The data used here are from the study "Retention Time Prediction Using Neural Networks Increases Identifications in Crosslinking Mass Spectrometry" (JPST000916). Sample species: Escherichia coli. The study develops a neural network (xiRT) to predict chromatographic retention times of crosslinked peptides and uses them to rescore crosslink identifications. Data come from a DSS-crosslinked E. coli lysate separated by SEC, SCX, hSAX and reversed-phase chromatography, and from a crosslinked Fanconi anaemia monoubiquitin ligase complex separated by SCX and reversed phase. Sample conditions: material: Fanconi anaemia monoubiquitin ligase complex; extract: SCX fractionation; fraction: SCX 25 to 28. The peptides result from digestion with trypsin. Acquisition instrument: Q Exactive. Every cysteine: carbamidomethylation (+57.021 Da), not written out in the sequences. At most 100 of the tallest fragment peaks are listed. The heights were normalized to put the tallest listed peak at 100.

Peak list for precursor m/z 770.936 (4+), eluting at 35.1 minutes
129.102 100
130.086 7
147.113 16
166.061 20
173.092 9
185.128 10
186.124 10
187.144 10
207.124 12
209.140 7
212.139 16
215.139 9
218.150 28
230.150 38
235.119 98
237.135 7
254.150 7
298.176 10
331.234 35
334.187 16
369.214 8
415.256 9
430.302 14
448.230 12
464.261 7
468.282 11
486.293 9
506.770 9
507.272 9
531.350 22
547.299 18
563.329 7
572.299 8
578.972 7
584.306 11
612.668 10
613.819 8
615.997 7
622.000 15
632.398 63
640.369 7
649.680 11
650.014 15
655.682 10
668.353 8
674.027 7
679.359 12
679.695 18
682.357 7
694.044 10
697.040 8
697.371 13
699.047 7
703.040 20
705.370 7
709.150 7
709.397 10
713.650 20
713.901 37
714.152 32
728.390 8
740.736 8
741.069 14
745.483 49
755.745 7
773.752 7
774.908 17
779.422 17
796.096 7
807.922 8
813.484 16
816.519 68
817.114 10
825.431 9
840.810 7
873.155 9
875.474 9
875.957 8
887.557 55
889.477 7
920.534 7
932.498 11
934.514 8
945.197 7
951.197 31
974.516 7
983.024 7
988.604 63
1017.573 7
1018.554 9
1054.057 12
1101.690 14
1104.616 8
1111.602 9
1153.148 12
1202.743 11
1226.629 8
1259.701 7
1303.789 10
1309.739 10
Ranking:
1. TKPHVNVGTIGHVDHGKTTLTAAITTVLAK (0.99)
Modifications: none
Chemical formula: C136H230N40O41
Theoretical neutral mass: 3079.7142 Da
Bond coverage: 23 of 29
Protein's organism: Escherichia coli
Precursor neutral mass: 3079.715 Da
Stretches of unproven order: T1-K2, P3-H4, N6-V7, G8-T9, V13-D14, H15-G16
Peaks accounted for: y(1)-H2O at 129.102; y(1)-NH3 at 130.086; y(1) at 147.113; internal TA at 173.092; internal AI at 185.128; internal GK at 186.124; internal TI-CO at 187.144; internal PH-CO at 207.124; internal HV-CO at 209.140; b(2)-H2O at 212.139; internal TI at 215.139; y(2) at 218.150; b(2) at 230.150; internal PH at 235.119; internal HV at 237.135; y(3) at 331.234; internal PHV at 334.187; internal ITTV at 415.256; y(4) at 430.302; internal PHVN at 448.230; b(4) at 464.261; y(10)-NH3++ at 486.293; y(5) at 531.350; internal PHVNV at 547.299; b(5) at 563.329; y(6) at 632.398; y(28)++++ at 713.650; y(28)++++ isotope at 713.901; y(28)++++ 2nd isotope at 714.152; b(14)++ at 728.390; y(7) at 745.483; b(22)+++ at 755.745; b(23)+++ at 779.422; y(16)++ at 813.484; y(8) at 816.519; b(24)+++ at 817.114; b(16)++ at 825.431; y(26)+++ at 873.155; y(9) at 887.557; b(17)++ at 889.477; y(18)++ at 920.534; b(9) at 934.514; y(28)+++ at 951.197; y(10) at 988.604; y(20)++ at 1017.573; y(11) at 1101.690; b(11) at 1104.616; y(23)++ at 1153.148; y(12) at 1202.743; y(25)++ at 1259.701; y(13) at 1303.789